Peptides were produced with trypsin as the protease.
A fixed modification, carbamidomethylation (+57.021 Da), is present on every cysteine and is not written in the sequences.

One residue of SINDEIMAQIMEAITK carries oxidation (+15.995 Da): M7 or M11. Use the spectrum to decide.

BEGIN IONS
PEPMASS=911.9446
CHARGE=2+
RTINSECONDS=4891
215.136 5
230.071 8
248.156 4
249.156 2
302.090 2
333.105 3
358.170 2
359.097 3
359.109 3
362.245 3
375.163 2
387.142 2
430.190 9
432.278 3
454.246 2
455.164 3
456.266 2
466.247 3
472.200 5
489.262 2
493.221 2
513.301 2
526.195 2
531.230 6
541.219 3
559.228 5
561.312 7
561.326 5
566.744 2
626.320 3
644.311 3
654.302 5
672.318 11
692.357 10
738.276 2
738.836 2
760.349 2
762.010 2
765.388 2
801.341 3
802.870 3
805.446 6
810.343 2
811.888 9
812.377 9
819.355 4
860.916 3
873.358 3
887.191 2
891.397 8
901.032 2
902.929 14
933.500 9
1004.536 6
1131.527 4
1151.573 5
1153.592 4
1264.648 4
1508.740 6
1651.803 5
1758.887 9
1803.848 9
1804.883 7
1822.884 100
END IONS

A fit to y6 at 692.357, y8 at 933.500 and y9 at 1004.536 is obtained with M7 and not with M11. The site turns out to be M7: SINDEIM(ox)AQIMEAITK.

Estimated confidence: firm
Fragment assignments: 1822.88 (parent); 902.93 (parent-H2O^2); 672.32 (b6); 692.36 (y6); 811.89 (y14^2); 933.50 (y8); 430.19 (b4); 1508.74 (y13); 1004.54 (y9); 805.45 (y7); 472.20 (internal INDE); 654.30 (b6-H2O); 561.33 (y5); 1151.57 (y10); 559.23 (b5); 248.16 (y2); 1131.53 (b10); 819.36 (b7); 1264.65 (y11); 873.36 (b8-NH3); 541.22 (b5-H2O); 801.34 (b7-H2O); 432.28 (y4); 802.87 (y14-H2O^2)